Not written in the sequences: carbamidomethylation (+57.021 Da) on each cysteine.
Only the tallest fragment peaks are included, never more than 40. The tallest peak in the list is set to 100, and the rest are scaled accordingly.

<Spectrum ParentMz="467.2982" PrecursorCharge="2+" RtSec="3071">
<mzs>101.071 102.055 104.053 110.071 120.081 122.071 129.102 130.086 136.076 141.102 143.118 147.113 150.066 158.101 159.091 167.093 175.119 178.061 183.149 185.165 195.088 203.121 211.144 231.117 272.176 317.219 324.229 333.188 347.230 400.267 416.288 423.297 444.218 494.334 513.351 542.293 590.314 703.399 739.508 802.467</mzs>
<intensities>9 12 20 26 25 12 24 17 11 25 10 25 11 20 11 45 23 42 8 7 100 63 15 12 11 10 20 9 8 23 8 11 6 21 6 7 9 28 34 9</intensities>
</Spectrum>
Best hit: GHPLLVAVK
ID confidence: secure, 99%
Chemical formula: C44H76N12O10
Precursor error: +1.2 ppm
Observed mass: 932.582 Da
Annotated peaks:
mz,ion
147.113,y_1 +K
317.219,y_3 +AV
416.288,y_4 +V
739.508,y_7 +PLL
195.088,b_2 +GH
129.102,y_1-H2O
130.086,y_1-NH3
167.093,a_2
324.229,int(PLL)
423.297,int(PLLV)
494.334,int(PLLVA)
110.071,immonium H

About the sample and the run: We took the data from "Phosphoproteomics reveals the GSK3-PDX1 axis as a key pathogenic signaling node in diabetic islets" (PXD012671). The study covers Homo sapiens and Mus musculus. Recorded for this sample: material: pancreatic islets. The proteins had been digested by trypsin. Spectra from Q Exactive, fragmentation method HCD.